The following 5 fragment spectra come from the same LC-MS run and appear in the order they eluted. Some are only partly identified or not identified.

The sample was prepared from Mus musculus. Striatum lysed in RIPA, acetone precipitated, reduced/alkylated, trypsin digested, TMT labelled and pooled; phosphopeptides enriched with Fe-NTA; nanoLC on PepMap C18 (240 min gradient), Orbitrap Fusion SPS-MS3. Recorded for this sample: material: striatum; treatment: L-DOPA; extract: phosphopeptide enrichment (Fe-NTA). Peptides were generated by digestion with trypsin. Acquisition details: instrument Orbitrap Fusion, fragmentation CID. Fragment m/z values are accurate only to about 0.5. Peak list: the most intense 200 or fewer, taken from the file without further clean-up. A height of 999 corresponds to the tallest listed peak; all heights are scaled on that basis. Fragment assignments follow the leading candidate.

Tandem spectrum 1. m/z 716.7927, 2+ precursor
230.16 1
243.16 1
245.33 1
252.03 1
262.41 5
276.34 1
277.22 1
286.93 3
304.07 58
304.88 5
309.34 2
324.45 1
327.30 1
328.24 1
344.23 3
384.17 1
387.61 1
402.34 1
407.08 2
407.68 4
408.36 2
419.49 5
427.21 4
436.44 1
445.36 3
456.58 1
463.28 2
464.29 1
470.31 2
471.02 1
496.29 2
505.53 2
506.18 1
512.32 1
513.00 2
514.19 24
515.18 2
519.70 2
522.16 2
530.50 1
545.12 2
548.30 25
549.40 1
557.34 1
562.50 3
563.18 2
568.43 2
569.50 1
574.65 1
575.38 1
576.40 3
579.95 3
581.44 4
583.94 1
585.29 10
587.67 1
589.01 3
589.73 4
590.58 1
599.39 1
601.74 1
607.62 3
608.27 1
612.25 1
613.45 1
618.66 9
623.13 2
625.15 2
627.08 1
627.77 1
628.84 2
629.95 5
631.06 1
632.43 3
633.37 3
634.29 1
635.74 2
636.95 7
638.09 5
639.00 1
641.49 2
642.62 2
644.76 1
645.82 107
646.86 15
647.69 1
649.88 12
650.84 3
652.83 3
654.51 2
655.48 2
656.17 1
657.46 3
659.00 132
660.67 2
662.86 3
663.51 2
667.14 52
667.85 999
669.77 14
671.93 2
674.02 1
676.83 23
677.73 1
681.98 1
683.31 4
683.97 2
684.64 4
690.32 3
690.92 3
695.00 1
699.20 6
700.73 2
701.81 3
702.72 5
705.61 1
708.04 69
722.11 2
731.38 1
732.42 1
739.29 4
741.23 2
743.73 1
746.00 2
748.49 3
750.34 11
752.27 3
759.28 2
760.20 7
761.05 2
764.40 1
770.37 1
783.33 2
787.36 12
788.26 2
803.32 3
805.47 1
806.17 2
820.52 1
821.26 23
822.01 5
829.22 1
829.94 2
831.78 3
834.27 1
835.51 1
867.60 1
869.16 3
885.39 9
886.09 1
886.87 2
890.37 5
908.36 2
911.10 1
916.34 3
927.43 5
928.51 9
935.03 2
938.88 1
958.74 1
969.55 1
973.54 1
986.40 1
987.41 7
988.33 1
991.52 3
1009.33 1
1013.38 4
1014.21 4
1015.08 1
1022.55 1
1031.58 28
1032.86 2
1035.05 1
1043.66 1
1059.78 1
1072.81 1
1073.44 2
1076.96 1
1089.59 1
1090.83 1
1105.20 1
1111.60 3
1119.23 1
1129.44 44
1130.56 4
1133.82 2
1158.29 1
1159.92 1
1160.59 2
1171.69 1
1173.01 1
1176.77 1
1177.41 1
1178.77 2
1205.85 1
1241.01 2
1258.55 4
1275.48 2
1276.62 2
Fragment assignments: {"304.07": "y2", "514.19": "b3-H3PO4", "515.18": "b3-H3PO4 isotope", "548.30": "y4", "549.40": "y4 isotope", "667.85": "parent-H3PO4++", "708.04": "parent-H2O++", "821.26": "y7", "1031.58": "b8-H3PO4", "1129.44": "b8", "1130.56": "b8 isotope"}
Best match: (+229.16)-NTS(+79.97)ASDEDER
Match confidence: 55%
Runners-up: (+229.16)-NT(+79.97)SASDEDER (confidence 30%)
The site of the modification is ambiguous.
Neutral mass: 1431.571 Da

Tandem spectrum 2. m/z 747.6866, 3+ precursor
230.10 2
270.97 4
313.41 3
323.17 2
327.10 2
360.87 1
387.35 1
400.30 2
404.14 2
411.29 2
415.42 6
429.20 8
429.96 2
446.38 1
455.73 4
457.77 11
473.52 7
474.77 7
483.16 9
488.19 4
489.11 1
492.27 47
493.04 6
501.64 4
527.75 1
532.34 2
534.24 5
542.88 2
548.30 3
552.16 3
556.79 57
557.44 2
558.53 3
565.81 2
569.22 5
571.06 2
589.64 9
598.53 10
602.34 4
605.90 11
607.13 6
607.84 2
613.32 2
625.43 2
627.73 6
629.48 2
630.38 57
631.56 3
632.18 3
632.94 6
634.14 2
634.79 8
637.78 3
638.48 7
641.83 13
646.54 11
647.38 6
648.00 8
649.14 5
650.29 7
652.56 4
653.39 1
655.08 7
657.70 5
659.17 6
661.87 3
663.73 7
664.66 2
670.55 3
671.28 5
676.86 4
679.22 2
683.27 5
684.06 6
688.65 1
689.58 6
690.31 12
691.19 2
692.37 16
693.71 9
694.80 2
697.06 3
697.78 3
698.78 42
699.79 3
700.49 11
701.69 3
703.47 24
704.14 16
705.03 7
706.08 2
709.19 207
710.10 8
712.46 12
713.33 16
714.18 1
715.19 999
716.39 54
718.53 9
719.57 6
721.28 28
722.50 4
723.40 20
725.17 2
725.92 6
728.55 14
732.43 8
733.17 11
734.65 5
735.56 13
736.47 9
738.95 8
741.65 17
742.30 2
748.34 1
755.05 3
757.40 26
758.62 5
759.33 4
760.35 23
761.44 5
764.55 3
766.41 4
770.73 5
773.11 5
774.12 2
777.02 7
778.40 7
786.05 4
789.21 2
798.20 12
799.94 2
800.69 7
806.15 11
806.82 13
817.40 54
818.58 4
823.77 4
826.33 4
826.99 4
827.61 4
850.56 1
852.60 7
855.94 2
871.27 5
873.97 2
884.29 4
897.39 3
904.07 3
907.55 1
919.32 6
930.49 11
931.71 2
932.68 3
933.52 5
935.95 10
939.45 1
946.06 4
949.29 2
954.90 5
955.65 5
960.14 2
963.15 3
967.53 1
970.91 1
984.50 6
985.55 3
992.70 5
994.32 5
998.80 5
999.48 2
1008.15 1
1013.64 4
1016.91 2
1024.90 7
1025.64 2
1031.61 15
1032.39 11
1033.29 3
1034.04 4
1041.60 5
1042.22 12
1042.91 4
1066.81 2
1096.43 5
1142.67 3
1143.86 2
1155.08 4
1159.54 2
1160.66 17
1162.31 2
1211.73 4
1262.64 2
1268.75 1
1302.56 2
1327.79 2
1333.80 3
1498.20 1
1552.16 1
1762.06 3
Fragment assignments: {"492.27": "b8-H3PO4++", "556.79": "b9-H3PO4++", "630.38": "b4", "631.56": "b4 isotope", "703.47": "y9", "715.19": "parent-H3PO4+++", "721.28": "b13-H3PO4++", "757.40": "y18-H3PO4++", "760.35": "y10", "761.44": "y10 isotope", "817.40": "y11", "818.58": "y11 isotope"}
Best match: (+229.16)-AAEEARGS(+79.97)ETLGGGGGGAAGTR
Match confidence: 90%
Monoisotopic mass: 2240.0386 Da
From protein: Sodium- and chloride-dependent GABA transporter 3 (Slc6a11, P31650)
Protein positions: 14-35
Organism: Mus musculus
Neutral mass: 2240.038 Da

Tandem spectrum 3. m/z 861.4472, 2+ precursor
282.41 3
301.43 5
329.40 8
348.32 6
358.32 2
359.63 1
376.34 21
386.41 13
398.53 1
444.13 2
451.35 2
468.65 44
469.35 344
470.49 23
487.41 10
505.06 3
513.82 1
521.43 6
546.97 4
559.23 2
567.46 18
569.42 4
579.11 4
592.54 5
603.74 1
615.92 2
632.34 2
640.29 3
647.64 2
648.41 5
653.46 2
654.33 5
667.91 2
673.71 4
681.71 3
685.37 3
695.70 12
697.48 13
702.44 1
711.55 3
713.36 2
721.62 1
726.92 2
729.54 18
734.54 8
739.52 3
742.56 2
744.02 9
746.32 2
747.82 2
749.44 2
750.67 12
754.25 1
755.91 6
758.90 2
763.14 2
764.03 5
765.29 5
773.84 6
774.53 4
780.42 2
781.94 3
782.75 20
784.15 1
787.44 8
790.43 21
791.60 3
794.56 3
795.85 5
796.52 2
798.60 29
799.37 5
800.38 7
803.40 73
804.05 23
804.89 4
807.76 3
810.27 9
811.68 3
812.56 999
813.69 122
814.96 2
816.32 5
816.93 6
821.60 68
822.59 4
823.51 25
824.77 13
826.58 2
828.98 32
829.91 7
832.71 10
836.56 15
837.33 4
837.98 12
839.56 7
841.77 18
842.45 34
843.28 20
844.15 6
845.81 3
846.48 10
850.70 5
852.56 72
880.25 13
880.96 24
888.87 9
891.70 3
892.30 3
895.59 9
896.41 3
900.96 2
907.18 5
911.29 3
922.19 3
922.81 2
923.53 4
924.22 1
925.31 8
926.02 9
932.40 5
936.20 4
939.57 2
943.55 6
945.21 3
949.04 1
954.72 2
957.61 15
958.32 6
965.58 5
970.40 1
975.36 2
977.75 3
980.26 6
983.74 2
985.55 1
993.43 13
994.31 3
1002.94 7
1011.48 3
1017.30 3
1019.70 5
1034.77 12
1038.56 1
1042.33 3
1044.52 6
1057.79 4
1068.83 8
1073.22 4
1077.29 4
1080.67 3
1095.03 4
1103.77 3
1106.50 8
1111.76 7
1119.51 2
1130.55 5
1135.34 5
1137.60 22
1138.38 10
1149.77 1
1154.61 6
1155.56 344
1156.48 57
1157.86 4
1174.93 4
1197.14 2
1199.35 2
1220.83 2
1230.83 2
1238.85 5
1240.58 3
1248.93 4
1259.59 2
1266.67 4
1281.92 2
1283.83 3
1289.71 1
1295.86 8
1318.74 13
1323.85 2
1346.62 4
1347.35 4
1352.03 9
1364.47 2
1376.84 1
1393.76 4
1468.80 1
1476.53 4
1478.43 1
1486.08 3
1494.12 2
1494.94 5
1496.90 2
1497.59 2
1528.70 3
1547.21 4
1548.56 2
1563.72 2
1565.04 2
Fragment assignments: {"376.34": "y1", "469.35": "b3-H3PO4", "470.49": "b3-H3PO4 isotope", "812.56": "parent-H3PO4++", "842.45": "y5", "843.28": "y5 isotope", "1137.60": "y8-H2O", "1155.56": "y8", "1156.48": "y8 isotope"}
Best match: (+229.16)-VGT(+79.97)PTDIHSEK(+229.16)
Match confidence: 98%
Monoisotopic mass: 1720.8803 Da
From protein: Ankyrin-2 (Ank2, Q8C8R3)
Protein positions: 2230-2240
Organism: Mus musculus
Neutral mass: 1720.880 Da

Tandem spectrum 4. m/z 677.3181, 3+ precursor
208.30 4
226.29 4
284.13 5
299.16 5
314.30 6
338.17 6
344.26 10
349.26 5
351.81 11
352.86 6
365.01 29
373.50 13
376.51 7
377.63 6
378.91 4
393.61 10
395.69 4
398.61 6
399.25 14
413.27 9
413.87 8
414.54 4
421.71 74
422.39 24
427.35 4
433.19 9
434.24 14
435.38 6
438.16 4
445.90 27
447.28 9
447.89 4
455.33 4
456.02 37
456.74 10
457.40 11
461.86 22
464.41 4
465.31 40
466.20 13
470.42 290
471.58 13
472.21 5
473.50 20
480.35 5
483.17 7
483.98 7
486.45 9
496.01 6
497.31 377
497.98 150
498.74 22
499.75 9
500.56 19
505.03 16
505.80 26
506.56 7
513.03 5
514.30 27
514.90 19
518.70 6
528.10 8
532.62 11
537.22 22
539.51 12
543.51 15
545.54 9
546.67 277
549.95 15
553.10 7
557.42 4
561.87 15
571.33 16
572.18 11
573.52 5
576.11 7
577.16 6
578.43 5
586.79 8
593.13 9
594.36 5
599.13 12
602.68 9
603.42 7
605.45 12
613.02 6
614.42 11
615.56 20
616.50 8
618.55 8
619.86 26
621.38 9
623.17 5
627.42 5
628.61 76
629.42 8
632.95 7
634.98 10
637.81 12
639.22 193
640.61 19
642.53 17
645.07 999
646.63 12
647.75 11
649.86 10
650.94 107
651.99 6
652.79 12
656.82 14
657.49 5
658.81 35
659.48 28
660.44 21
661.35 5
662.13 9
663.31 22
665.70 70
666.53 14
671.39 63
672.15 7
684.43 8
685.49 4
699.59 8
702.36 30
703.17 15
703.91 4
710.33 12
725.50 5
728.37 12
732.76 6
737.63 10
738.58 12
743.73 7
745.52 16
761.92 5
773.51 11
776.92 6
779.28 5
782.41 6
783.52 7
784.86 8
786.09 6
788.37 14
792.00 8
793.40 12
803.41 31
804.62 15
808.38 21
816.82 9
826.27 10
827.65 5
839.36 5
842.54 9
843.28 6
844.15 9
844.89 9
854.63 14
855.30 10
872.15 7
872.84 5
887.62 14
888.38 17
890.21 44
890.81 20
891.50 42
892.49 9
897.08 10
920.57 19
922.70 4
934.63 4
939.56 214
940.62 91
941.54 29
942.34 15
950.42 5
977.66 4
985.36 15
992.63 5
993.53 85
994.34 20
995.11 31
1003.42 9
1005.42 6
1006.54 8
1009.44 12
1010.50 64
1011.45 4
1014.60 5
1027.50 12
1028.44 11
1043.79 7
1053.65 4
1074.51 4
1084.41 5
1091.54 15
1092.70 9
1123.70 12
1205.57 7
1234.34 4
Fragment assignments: {"445.90": "y8++", "645.07": "parent-H3PO4+++", "659.48": "b11-H3PO4++", "702.36": "y6", "703.17": "y6 isotope", "803.41": "y7", "1010.50": "b7-NH3", "1011.45": "b7-NH3 isotope"}
Best match: (+229.16)-SQSLT(+79.97)NSLSTSDTSHR
Match confidence: 55%
Runners-up: (+229.16)-SQS(+79.97)LTNSLSTSDTSHR (confidence 25%); (+229.16)-S(+79.97)QSLTNSLSTSDTSHR (confidence 15%)
The site of the modification is ambiguous.
From protein: Synapsin-3 (Syn3, Q8JZP2)
Protein positions: 538-553
Organism: Mus musculus
Neutral mass: 2028.932 Da

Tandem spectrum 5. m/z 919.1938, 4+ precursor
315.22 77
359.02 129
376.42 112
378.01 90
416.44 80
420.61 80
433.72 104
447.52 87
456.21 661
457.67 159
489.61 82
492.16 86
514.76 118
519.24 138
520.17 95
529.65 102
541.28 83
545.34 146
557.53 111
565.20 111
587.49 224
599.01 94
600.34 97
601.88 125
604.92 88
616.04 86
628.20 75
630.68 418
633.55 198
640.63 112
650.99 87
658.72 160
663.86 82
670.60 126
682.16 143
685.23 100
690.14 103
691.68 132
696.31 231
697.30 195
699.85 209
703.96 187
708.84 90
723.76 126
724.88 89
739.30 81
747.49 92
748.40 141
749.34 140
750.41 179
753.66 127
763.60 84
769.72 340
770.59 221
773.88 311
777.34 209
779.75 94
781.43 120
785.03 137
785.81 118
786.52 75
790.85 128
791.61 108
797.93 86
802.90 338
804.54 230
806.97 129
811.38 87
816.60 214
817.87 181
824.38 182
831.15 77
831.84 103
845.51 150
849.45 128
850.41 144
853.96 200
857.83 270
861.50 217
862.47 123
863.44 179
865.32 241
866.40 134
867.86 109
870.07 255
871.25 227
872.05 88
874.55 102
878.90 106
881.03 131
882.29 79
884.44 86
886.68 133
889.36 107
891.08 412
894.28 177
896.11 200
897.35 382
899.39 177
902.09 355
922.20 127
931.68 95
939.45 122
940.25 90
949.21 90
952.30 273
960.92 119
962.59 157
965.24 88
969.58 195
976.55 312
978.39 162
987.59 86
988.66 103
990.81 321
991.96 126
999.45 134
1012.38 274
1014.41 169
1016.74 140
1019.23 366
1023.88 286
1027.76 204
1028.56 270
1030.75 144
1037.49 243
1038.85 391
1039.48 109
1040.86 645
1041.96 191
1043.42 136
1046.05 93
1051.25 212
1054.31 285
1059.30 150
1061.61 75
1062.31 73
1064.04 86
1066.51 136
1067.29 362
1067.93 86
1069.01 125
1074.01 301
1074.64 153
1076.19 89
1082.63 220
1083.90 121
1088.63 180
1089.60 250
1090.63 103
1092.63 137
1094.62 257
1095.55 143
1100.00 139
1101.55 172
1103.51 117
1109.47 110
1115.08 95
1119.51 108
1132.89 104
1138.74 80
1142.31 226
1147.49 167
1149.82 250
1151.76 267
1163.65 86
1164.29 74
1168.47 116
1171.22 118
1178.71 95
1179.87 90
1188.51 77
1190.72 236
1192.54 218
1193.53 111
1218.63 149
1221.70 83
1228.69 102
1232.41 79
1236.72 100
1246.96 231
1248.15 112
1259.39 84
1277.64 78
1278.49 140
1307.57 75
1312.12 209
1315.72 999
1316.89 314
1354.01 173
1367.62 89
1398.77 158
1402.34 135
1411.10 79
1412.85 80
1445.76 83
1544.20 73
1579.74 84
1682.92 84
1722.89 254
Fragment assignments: {"315.22": "a1", "456.21": "y4", "769.72": "y14++", "845.51": "b5", "863.44": "y16++", "976.55": "y18++ or b15-H3PO4++", "1040.86": "y19++", "1061.61": "a7", "1069.01": "b16++ or b17-H3PO4++", "1089.60": "b7 or y20++", "1190.72": "b19-H3PO4++", "1236.72": "y22++", "1315.72": "b9", "1316.89": "b9 isotope", "1402.34": "b22++", "1445.76": "b23++", "1544.20": "b25-H2O++", "1722.89": "b12"}
Best match: (+229.16)-LQC(+57.02)DVEDIIT(+79.97)PEPETSPPFPDLSSQLPPSR
Match confidence: 80%
Runners-up: (+229.16)-LQC(+57.02)DVEDIITPEPETS(+79.97)PPFPDLSSQLPPSR (confidence 5%)
The site of the modification is ambiguous.
From protein: Syntaxin-binding protein 5-like (Stxbp5l, Q5DQR4)
Protein positions: 558-587
Organism: Mus musculus
Neutral mass: 3672.746 Da